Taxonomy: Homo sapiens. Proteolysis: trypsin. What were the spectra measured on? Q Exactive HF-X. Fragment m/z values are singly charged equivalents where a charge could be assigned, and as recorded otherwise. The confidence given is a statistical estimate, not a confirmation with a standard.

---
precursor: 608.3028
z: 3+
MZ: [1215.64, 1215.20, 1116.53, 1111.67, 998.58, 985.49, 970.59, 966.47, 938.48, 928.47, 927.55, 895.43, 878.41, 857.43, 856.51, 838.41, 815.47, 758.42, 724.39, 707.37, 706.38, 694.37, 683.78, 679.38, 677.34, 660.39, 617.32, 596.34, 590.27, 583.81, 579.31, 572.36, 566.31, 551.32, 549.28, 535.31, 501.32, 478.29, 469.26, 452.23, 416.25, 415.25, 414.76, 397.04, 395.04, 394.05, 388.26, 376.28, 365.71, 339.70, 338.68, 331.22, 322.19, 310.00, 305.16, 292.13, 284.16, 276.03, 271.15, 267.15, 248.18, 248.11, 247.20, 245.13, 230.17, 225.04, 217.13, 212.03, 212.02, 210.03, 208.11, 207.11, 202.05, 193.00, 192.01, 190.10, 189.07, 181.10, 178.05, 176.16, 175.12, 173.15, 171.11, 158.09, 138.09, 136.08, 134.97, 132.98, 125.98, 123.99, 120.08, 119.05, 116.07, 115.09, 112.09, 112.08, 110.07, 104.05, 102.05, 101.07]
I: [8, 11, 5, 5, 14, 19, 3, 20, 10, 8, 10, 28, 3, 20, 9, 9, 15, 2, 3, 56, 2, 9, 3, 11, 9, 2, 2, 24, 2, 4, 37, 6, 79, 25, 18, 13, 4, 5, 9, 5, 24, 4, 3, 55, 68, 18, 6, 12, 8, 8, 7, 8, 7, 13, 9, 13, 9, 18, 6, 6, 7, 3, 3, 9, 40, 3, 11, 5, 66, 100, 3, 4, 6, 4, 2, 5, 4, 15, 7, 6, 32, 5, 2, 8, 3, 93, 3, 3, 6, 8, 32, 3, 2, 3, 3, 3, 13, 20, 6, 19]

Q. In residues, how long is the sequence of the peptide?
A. Number of residues: 12.

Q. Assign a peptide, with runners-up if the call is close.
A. [+229.1629]-WYQMGAYQPFFR [99%]

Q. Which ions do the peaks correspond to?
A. 175.12 (y1 +R); 322.19 (y2 +F); 469.26 (y3 +F); 566.31 (y4 +P); 694.37 (y5 +Q); 857.43 (y6 +Y); 928.47 (y7 +A); 985.49 (y8 +G); 1116.53 (y9 +M); 416.25 (b1 +[+229.1629]-W); 579.31 (b2 +Y); 707.37 (b3 +Q); 838.41 (b4 +M); 895.43 (b5 +G); 966.47 (b6 +A); 158.09 (y1-NH3); 305.16 (y2-NH3); 452.23 (y3-NH3); 549.28 (y4-NH3); 677.34 (y5-NH3); 878.41 (b5-NH3); 388.26 (a1); 551.32 (a2); 679.38 (a3); 938.48 (a6); 189.07 (MG internal); 217.13 (PF-CO internal); 245.13 (PF internal); 292.13 (YQ internal); 101.07 (Imm-Q); 104.05 (Imm-M); 112.09 (Imm-R-NH3); 120.08 (Imm-F); 136.08 (Imm-Y); 230.17 (tag ion)